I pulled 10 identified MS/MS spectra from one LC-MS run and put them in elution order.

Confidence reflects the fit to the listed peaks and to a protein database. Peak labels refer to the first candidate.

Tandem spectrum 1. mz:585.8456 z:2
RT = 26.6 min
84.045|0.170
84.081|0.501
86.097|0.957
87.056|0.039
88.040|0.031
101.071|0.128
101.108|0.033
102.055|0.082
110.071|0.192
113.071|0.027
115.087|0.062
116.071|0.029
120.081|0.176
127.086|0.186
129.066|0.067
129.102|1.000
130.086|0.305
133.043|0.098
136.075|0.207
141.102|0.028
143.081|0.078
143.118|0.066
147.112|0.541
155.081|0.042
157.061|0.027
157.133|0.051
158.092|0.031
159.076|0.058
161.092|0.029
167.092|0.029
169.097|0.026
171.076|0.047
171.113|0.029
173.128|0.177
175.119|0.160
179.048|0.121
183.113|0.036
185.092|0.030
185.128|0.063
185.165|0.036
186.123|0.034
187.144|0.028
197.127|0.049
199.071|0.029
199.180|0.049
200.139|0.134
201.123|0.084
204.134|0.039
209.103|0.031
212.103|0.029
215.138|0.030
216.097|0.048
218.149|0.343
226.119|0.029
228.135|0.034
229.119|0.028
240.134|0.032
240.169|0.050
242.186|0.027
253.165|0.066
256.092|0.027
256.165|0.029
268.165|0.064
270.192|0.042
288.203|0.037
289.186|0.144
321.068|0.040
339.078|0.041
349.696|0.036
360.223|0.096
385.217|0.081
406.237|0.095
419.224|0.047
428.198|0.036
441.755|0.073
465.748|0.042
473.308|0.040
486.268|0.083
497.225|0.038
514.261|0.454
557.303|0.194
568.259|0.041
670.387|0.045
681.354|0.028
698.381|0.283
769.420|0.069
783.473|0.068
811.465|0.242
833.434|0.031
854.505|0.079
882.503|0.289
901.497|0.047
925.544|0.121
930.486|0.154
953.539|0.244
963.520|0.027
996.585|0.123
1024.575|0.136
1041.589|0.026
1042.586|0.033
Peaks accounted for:
| m/z | ion |
|---|---|
| 147.112 | y1 |
| 218.149 | y2 |
| 289.186 | y3 |
| 360.223 | y4 |
| 473.308 | y5 |
| 901.497 | y9 |
| 270.192 | b2 |
| 385.217 | b3 |
| 514.261 | b4 |
| 698.381 | b6 |
| 349.696 | b6^2+ |
| 811.465 | b7 |
| 406.237 | b7^2+ |
| 882.503 | b8 |
| 441.755 | b8^2+ |
| 953.539 | b9 |
| 1024.575 | b10 |
| 129.102 | y1-H2O |
| 130.086 | y1-NH3 |
| 200.139 | y2-H2O |
| 201.123 | y2-NH3 |
| 253.165 | b2-NH3 |
| 681.354 | b6-NH3 |
| 486.268 | a4 |
| 670.387 | a6 |
| 783.473 | a7 |
| 854.505 | a8 |
| 925.544 | a9 |
| 996.585 | a10 |
| 115.087 | internal AA-CO |
| 143.081 | internal AA |
| 157.133 | internal AL-CO |
| 185.128 | internal AL |
| 256.165 | internal LAA |
| 84.045 | imm(E-H2O) |
| 84.081 | imm(K-NH3) |
| 86.097 | imm(L/I) |
| 88.040 | imm(D) |
| 101.108 | imm(K) |
| 102.055 | imm(E) |
Match: IRDEALLAAAK
Est. probability: 0.99

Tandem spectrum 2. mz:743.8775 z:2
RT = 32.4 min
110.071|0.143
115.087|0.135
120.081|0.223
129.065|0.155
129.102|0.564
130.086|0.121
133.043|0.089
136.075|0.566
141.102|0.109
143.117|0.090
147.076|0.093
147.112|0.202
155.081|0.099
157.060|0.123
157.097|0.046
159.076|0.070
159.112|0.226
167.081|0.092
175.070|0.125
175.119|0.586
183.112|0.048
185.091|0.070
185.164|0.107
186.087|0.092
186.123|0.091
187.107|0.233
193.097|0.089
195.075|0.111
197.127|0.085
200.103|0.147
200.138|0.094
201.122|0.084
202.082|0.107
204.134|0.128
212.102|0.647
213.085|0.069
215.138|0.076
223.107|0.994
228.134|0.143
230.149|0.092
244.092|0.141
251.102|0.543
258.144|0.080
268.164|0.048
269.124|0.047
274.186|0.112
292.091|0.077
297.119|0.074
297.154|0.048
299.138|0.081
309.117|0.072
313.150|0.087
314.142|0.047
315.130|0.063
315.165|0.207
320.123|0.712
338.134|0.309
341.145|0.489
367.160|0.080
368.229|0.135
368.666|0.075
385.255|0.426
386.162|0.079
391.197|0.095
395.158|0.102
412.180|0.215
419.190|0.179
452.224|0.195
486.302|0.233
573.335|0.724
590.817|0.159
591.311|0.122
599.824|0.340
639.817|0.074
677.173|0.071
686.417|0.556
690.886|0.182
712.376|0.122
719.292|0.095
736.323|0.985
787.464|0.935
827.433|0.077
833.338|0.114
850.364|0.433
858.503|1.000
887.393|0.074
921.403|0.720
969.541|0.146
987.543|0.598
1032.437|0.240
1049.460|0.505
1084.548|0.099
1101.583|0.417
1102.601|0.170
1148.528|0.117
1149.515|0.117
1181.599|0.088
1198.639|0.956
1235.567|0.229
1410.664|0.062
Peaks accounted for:
| m/z | ion |
|---|---|
| 175.119 | y1 |
| 385.255 | y3 |
| 486.302 | y4 |
| 573.335 | y5 |
| 686.417 | y6 |
| 787.464 | y7 |
| 858.503 | y8 |
| 987.543 | y9 |
| 1101.583 | y10 |
| 1198.639 | y11 |
| 599.824 | y11^2+ |
| 175.070 | b2 |
| 386.162 | b4 |
| 368.229 | y3-NH3 |
| 969.541 | y9-H2O |
| 590.817 | y11-H2O^2+ |
| 591.311 | y11-NH3^2+ |
| 157.060 | b2-H2O |
| 147.076 | a2 |
| 297.119 | internal NEA-H2O |
| 315.130 | internal NEA |
| 341.145 | internal PNE |
| 412.180 | internal PNEA |
Match: SSNPNEATLSTPLR
Est. probability: 0.99

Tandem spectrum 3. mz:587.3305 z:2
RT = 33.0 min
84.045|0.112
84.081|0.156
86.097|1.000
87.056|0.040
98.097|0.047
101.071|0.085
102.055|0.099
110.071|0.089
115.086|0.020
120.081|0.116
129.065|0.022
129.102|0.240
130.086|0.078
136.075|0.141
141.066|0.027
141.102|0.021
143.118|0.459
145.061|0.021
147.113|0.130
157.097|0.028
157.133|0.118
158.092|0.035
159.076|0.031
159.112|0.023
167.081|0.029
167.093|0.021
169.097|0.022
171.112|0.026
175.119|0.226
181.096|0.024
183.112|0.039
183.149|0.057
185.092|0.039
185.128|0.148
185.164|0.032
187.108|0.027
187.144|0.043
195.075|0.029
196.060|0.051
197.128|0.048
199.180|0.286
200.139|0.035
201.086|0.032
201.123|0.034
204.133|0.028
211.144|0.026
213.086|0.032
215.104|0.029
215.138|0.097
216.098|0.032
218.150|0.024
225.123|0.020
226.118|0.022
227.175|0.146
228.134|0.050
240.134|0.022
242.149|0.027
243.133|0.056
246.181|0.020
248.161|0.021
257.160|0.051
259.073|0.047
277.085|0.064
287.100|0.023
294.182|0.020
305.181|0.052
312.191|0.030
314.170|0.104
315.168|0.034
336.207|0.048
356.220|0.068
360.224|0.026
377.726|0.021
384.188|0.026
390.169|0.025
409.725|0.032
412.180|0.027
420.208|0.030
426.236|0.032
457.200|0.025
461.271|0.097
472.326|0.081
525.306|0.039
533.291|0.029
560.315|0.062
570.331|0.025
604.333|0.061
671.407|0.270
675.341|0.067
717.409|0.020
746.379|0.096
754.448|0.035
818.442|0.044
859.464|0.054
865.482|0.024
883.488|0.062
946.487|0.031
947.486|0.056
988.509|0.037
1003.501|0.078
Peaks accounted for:
| m/z | ion |
|---|---|
| 147.113 | y1 |
| 246.181 | y2 |
| 360.224 | y3 |
| 461.271 | y4 |
| 671.407 | y6 |
| 336.207 | y6^2+ |
| 818.442 | y7 |
| 409.725 | y7^2+ |
| 947.486 | y8 |
| 227.175 | b2 |
| 356.220 | b3 |
| 129.102 | y1-H2O |
| 130.086 | y1-NH3 |
| 754.448 | y7-CH4SO |
| 377.726 | y7-CH4SO^2+ |
| 883.488 | y8-CH4SO |
| 199.180 | a2 |
| 294.182 | internal PIT-H2O |
| 312.191 | internal PIT |
| 315.168 | internal TNV |
| 390.169 | internal LEM(ox) |
| 426.236 | internal PITN |
| 525.306 | internal PITNV |
| 84.045 | imm(E-H2O) |
| 84.081 | imm(K-NH3) |
| 86.097 | imm(L/I) |
| 87.056 | imm(N) |
| 102.055 | imm(E) |
Match: ILEM(ox)PITNVK
Est. probability: 0.99
Further peaks fit a co-eluting peptide: LAELADSNAIR/2 at m/z 586.82, with y1 175.119, b2 185.128, b3 314.170, y5 560.315, y6 675.341, y7 746.379, y8 859.464, y9 988.509

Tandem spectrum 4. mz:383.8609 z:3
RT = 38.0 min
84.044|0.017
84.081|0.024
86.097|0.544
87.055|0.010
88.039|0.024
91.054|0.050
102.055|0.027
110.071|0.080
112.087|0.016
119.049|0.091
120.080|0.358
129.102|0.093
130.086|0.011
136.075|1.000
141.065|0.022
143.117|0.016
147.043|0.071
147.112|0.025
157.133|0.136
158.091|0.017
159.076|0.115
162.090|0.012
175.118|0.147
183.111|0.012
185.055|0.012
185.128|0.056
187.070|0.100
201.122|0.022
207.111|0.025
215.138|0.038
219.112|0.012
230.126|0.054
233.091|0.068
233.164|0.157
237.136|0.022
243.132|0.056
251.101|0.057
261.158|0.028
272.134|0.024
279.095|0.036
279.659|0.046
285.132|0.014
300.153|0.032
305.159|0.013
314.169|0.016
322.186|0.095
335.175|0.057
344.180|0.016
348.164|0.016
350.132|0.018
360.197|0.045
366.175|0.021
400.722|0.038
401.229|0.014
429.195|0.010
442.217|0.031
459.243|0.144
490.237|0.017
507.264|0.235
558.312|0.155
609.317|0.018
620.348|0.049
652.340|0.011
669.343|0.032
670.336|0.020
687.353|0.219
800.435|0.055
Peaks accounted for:
| m/z | ion |
|---|---|
| 175.118 | y1 |
| 322.186 | y2 |
| 459.243 | y3 |
| 230.126 | y3^2+ |
| 558.312 | y4 |
| 279.659 | y4^2+ |
| 687.353 | y5 |
| 344.180 | y5^2+ |
| 800.435 | y6 |
| 400.722 | y6^2+ |
| 279.095 | b2 |
| 350.132 | b3 |
| 158.091 | y1-NH3 |
| 305.159 | y2-NH3 |
| 442.217 | y3-NH3 |
| 669.343 | y5-H2O |
| 335.175 | y5-H2O^2+ |
| 251.101 | a2 |
| 157.133 | internal AL-CO |
| 159.076 | internal DA-CO |
| 185.128 | internal AL |
| 187.070 | internal DA |
| 215.138 | internal LE-CO |
| 237.136 | internal VH |
| 243.132 | internal LE |
| 285.132 | internal HF |
| 300.153 | internal DAL |
| 314.169 | internal ALE |
| 348.164 | internal EVH-H2O |
| 366.175 | internal EVH |
| 429.195 | internal DALE |
| 84.044 | imm(E-H2O) |
| 86.097 | imm(L/I) |
| 88.039 | imm(D) |
| 102.055 | imm(E) |
| 110.071 | imm(H) |
| 112.087 | imm(R-NH3) |
| 120.080 | imm(F) |
| 136.075 | imm(Y) |
Match: YDALEVHFR
Est. probability: 0.99

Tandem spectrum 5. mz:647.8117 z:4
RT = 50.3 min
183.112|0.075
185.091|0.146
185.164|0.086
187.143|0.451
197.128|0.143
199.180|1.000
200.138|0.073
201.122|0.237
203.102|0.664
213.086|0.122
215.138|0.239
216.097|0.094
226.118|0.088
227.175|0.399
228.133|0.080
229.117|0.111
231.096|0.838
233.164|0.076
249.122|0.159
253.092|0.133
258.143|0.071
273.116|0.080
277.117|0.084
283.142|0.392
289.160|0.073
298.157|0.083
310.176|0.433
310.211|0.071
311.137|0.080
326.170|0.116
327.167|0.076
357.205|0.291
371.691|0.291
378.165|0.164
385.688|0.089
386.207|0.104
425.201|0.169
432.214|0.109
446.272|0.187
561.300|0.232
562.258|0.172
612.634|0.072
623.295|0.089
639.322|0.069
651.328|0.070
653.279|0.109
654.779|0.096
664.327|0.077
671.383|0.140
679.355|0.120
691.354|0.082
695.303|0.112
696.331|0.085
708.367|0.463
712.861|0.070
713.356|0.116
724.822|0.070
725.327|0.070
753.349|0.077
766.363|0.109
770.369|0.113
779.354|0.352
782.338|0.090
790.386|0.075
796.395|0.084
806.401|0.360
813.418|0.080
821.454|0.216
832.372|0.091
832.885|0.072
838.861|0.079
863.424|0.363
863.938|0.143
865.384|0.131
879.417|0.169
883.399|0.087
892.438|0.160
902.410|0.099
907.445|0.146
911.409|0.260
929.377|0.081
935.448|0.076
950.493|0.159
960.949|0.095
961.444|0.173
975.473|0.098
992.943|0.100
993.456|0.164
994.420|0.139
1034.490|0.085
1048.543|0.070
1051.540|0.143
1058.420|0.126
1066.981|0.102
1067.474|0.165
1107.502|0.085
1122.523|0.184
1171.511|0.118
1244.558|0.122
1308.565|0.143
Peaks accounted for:
| m/z | ion |
|---|---|
| 310.176 | y2 |
| 425.201 | y3 |
| 562.258 | y4 |
| 725.327 | y5 |
| 782.338 | y6 |
| 929.377 | y7 |
| 1058.420 | y8 |
| 1171.511 | y9 |
| 1308.565 | y10 |
| 654.779 | y10^2+ |
| 832.372 | y13^2+ |
| 911.409 | y15^2+ |
| 992.943 | y16^2+ |
| 227.175 | b2 |
| 273.116 | y4-NH3^2+ |
| 865.384 | y7-CH4SO |
| 994.420 | y8-CH4SO |
| 1107.502 | y9-CH4SO |
| 1244.558 | y10-CH4SO |
| 766.363 | y12-H2O^2+ |
| 879.417 | y15-CH4SO^2+ |
| 902.410 | y15-H2O^2+ |
| 960.949 | y16-CH4SO^2+ |
| 310.211 | b3-H2O |
| 806.401 | b7-H2O |
| 907.445 | b8-H2O |
| 199.180 | a2 |
| 378.165 | internal TEF |
| 961.444 | y16-CH4SO^2+ 13C |
Match: LLTEFYGTNIQHIEM(ox)GYHDYK
Est. probability: 0.99

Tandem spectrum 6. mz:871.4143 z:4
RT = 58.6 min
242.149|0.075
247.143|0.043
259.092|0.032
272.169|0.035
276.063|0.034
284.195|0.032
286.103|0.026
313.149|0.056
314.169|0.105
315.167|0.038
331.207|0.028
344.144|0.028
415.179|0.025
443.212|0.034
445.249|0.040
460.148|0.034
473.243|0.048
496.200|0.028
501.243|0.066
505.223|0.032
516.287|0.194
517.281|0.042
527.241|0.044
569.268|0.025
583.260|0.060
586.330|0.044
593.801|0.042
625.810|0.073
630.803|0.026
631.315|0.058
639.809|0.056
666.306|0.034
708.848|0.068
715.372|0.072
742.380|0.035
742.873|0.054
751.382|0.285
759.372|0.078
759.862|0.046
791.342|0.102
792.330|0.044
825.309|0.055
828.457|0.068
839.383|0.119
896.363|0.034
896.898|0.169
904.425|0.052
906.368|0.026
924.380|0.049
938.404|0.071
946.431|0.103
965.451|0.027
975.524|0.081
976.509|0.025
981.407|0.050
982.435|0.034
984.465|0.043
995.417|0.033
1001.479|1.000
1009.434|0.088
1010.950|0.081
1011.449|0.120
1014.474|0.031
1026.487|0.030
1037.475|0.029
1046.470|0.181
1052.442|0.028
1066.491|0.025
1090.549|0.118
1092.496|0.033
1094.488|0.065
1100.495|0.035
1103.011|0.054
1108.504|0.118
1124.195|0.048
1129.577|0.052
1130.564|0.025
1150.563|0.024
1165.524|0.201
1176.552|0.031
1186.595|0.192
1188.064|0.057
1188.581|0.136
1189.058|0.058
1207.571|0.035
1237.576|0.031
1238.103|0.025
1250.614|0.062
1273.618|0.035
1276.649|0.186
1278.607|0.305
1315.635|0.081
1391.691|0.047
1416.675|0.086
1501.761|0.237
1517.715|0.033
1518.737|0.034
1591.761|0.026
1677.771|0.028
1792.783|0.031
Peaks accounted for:
| m/z | ion |
|---|---|
| 331.207 | y3 |
| 445.249 | y4 |
| 516.287 | y5 |
| 631.315 | y6 |
| 791.342 | y7 |
| 904.425 | y8 |
| 1001.479 | y9 |
| 501.243 | y9^2+ |
| 1129.577 | y10 |
| 1186.595 | y11 |
| 593.801 | y11^2+ |
| 1315.635 | y12 |
| 1416.675 | y13 |
| 708.848 | y13^2+ |
| 759.372 | y14^2+ |
| 1677.771 | y15 |
| 839.383 | y15^2+ |
| 1792.783 | y16 |
| 896.898 | y16^2+ |
| 946.431 | y17^2+ |
| 1010.950 | y18^2+ |
| 1046.470 | y19^2+ |
| 1103.011 | y20^2+ |
| 1188.064 | y22^2+ |
| 314.169 | b3 |
| 443.212 | b4 |
| 938.404 | b8 |
| 1009.434 | b9 |
| 505.223 | b9^2+ |
| 1108.504 | b10 |
| 1165.524 | b11 |
| 583.260 | b11^2+ |
| 1278.607 | b12 |
| 639.809 | b12^2+ |
| 1391.691 | b13 |
| 1591.761 | b15 |
| 1037.475 | y19-H2O^2+ |
| 630.803 | b12-H2O^2+ |
| 1250.614 | a12 |
| 259.092 | internal EE |
| 276.063 | internal DC(cam) |
| 284.195 | internal GLI |
| 315.167 | internal EGK |
| 344.144 | internal EVD |
| 415.179 | internal AEVD |
| 1011.449 | y18^2+ 13C |
Match: LAEEWDGHAVGLIAEVDC(cam)TTEGKPLC(cam)DANGVR
Est. probability: 0.99
Further peaks fit a co-eluting peptide: LQPQSVDFLEISNPR/2 at m/z 871.96, with b2 242.149, y2 272.169, y4 473.243, y5 586.330, y6 715.372, y7 828.457, y8 975.524, y9 1090.549, y11 1276.649, y13 1501.761

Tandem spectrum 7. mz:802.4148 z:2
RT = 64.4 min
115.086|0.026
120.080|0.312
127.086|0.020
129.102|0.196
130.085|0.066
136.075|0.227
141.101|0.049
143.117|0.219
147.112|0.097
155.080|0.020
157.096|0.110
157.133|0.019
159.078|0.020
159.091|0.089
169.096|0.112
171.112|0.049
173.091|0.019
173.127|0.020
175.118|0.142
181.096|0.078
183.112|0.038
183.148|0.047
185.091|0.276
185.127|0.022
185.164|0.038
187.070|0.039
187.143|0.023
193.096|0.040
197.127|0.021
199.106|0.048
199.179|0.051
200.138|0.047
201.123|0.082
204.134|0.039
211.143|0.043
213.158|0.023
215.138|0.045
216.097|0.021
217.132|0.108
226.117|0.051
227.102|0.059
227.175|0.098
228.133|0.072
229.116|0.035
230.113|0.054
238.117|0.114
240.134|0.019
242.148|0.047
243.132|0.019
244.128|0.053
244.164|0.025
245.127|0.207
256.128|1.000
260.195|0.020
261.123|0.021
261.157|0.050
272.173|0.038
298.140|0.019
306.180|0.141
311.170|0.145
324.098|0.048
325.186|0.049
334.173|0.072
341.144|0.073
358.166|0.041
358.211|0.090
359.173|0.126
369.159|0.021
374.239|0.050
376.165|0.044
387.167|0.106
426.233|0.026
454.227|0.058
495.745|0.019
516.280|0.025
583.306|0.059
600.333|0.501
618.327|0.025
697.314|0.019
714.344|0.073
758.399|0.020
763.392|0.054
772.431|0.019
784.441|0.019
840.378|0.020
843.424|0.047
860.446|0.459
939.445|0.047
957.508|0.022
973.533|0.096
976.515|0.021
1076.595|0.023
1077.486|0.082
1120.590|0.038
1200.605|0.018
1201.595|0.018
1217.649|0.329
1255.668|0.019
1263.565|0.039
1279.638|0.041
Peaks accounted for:
| m/z | ion |
|---|---|
| 147.112 | y1 |
| 260.195 | y2 |
| 374.239 | y3 |
| 600.333 | y5 |
| 763.392 | y6 |
| 860.446 | y7 |
| 973.533 | y8 |
| 1120.590 | y9 |
| 1217.649 | y10 |
| 185.091 | b2 |
| 256.128 | b3 |
| 387.167 | b4 |
| 129.102 | y1-H2O |
| 130.085 | y1-NH3 |
| 583.306 | y5-NH3 |
| 843.424 | y7-NH3 |
| 238.117 | b3-H2O |
| 369.159 | b4-H2O |
| 157.096 | a2 |
| 228.133 | a3 |
| 359.173 | a4 |
| 141.101 | internal PA-CO |
| 169.096 | internal PA |
| 183.148 | internal LP-CO |
| 199.106 | internal PE-CO |
| 211.143 | internal LP |
| 217.132 | internal PF-CO |
| 227.102 | internal PE |
| 245.127 | internal PF |
| 261.123 | internal PY |
| 261.157 | internal FL |
| 341.144 | internal PEN |
| 358.211 | internal PFL |
| 376.165 | internal MPF |
| 454.227 | internal PENL |
| 618.327 | internal PFLPY |
| 714.344 | internal PYPENL |
| 120.080 | imm(F) |
| 136.075 | imm(Y) |
Match: SPAMPFLPYPENLK
Est. probability: 0.99

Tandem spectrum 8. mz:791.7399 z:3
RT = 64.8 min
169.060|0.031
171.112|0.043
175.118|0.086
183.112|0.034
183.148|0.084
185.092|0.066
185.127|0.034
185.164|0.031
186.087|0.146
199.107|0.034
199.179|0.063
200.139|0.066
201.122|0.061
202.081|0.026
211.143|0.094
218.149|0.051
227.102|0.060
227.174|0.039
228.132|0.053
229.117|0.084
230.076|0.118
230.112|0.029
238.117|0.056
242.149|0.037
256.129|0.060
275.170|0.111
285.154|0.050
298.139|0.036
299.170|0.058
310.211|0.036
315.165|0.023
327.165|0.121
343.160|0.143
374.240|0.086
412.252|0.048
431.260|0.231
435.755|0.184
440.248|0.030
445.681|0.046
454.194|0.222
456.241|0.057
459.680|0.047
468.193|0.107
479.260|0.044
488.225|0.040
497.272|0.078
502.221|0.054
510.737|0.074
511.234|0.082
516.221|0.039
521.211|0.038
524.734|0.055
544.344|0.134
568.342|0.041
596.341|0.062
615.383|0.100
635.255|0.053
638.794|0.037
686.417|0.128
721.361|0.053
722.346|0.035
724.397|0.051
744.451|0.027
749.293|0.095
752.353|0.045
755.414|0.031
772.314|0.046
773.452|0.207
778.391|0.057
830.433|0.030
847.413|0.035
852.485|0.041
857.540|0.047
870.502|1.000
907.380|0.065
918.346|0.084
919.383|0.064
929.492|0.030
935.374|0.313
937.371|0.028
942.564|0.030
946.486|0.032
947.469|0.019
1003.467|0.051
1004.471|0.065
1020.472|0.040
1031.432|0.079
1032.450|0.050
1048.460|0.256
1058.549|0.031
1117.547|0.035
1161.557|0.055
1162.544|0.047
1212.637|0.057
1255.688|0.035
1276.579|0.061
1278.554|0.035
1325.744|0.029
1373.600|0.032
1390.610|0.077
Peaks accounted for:
| m/z | ion |
|---|---|
| 218.149 | y2 |
| 275.170 | y3 |
| 374.240 | y4 |
| 431.260 | y5 |
| 544.344 | y6 |
| 615.383 | y7 |
| 686.417 | y8 |
| 773.452 | y9 |
| 870.502 | y10 |
| 435.755 | y10^2+ |
| 1212.637 | y13 |
| 1325.744 | y14 |
| 521.211 | b4 |
| 635.255 | b5 |
| 749.293 | b6 |
| 935.374 | b7 |
| 468.193 | b7^2+ |
| 1048.460 | b8 |
| 524.734 | b8^2+ |
| 1161.557 | b9 |
| 1276.579 | b10 |
| 638.794 | b10^2+ |
| 1390.610 | b11 |
| 752.353 | b12^2+ |
| 200.139 | y2-H2O |
| 201.122 | y2-NH3 |
| 852.485 | y10-H2O |
| 918.346 | b7-NH3 |
| 459.680 | b7-NH3^2+ |
| 1031.432 | b8-NH3 |
| 516.221 | b8-NH3^2+ |
| 1373.600 | b11-NH3 |
| 907.380 | a7 |
| 1020.472 | a8 |
| 171.112 | internal LG |
| 183.148 | internal LP-CO |
| 185.092 | internal PS |
| 185.127 | internal AL |
| 199.179 | internal II-CO |
| 202.081 | internal DN-CO |
| 211.143 | internal LP |
| 227.174 | internal II |
| 228.132 | internal NL |
| 229.117 | internal ID |
| 230.076 | internal DN |
| 230.112 | internal SAA |
| 238.117 | internal PSA-H2O |
| 242.149 | internal ALG |
| 256.129 | internal PSA |
| 285.154 | internal GVGA |
| 327.165 | internal PSAA |
| 343.160 | internal IDN |
| 440.248 | internal PSAAL |
| 456.241 | internal IIDN |
| 497.272 | internal PSAALG |
Match: YGYHNNWIIDNLPSAALGVGAK
Est. probability: 0.99

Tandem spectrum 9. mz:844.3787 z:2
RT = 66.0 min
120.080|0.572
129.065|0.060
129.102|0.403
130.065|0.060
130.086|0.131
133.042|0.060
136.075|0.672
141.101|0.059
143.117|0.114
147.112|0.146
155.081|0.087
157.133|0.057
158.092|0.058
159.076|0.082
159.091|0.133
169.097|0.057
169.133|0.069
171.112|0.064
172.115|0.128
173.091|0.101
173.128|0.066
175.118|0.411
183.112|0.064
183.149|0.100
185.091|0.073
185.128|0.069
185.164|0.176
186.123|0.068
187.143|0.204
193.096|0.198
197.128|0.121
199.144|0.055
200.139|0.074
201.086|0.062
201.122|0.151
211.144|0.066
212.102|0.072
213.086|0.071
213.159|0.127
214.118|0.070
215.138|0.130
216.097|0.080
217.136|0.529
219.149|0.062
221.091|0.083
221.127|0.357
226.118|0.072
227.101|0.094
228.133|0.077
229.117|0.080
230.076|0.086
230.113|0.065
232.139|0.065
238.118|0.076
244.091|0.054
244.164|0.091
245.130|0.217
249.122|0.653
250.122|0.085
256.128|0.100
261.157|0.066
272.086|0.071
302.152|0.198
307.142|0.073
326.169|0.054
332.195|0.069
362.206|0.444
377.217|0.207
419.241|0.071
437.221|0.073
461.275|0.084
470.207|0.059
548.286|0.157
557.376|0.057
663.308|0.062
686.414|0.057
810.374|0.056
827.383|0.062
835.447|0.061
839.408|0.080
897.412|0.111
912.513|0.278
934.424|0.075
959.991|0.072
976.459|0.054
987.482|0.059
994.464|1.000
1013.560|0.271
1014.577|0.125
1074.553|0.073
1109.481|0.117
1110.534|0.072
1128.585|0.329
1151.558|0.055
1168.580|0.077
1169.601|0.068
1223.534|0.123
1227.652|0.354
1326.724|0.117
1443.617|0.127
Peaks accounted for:
| m/z | ion |
|---|---|
| 175.118 | y1 |
| 419.241 | y3 |
| 548.286 | y4 |
| 663.308 | y5 |
| 810.374 | y6 |
| 897.412 | y7 |
| 994.464 | y8 |
| 1109.481 | y9 |
| 1223.534 | y10 |
| 1443.617 | y12 |
| 245.130 | b2 |
| 302.152 | b3 |
| 158.092 | y1-NH3 |
| 976.459 | y8-H2O |
| 217.136 | a2 |
| 120.080 | imm(F) |
| 136.075 | imm(Y) |
Match: MLGYNDPSFDELMR
Est. probability: 0.99
Further peaks fit a co-eluting peptide: TFLVVDTPEEGVLIR/2 at m/z 844.47, with b2 249.122, b3 362.206, b4 461.275, y5 557.376, y6 686.414, y8 912.513, y9 1013.560, y10 1128.585, y11 1227.652, y12 1326.724

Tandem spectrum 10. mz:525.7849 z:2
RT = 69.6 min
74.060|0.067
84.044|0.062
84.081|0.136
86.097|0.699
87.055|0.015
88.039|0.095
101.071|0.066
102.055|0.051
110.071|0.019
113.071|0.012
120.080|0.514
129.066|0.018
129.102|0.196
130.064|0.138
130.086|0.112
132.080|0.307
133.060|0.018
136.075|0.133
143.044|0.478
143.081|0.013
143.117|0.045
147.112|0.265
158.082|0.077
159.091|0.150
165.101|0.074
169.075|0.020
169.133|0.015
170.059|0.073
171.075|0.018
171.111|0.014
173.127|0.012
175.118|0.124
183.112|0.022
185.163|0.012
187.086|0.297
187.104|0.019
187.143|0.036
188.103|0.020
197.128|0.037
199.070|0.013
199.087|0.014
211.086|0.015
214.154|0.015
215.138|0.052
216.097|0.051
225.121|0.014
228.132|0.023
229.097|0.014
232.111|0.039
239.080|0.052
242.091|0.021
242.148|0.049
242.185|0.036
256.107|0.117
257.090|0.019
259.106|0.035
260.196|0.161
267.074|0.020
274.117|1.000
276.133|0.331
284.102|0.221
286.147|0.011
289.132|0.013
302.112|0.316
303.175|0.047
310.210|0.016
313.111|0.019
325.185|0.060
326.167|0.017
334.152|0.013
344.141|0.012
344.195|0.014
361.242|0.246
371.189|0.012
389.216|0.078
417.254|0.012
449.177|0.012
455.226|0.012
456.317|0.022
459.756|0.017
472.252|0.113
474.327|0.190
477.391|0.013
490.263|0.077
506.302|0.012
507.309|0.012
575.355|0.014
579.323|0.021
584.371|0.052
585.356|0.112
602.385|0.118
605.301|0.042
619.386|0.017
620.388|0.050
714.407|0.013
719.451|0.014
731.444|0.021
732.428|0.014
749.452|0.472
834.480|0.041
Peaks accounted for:
| m/z | ion |
|---|---|
| 147.112 | y1 |
| 260.196 | y2 |
| 361.242 | y3 |
| 474.327 | y4 |
| 602.385 | y5 |
| 749.452 | y6 |
| 302.112 | b2 |
| 449.177 | b3 |
| 129.102 | y1-H2O |
| 130.086 | y1-NH3 |
| 242.185 | y2-H2O |
| 456.317 | y4-H2O |
| 584.371 | y5-H2O |
| 585.356 | y5-NH3 |
| 731.444 | y6-H2O |
| 732.428 | y6-NH3 |
| 459.756 | y7-NH3^2+ |
| 284.102 | b2-H2O |
| 88.039 | a1 |
| 274.117 | a2 |
| 187.143 | internal LT-CO |
| 197.128 | internal LT-H2O |
| 214.154 | internal QL-CO |
| 215.138 | internal LT |
| 242.148 | internal QL |
| 276.133 | internal FQ |
| 334.152 | internal WF |
| 389.216 | internal FQL |
| 490.263 | internal FQLT |
| 74.060 | imm(T) |
| 84.044 | imm(Q-NH3) |
| 84.081 | imm(K-NH3) |
| 86.097 | imm(L/I) |
| 101.071 | imm(Q) |
| 120.080 | imm(F) |
| 159.091 | imm(W) |
Match: DWFQLTLK
Est. probability: 0.99

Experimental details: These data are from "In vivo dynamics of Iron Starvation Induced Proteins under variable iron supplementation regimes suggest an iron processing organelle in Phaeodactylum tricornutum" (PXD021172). Sample source (organism): Phaeodactylum tricornutum. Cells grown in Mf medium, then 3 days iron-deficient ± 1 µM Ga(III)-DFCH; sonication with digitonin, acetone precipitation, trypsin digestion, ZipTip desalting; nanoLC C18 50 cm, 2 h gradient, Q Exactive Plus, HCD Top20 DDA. Sample conditions: material: cells. Protease for the digest: trypsin. Instrument | Q Exactive Plus.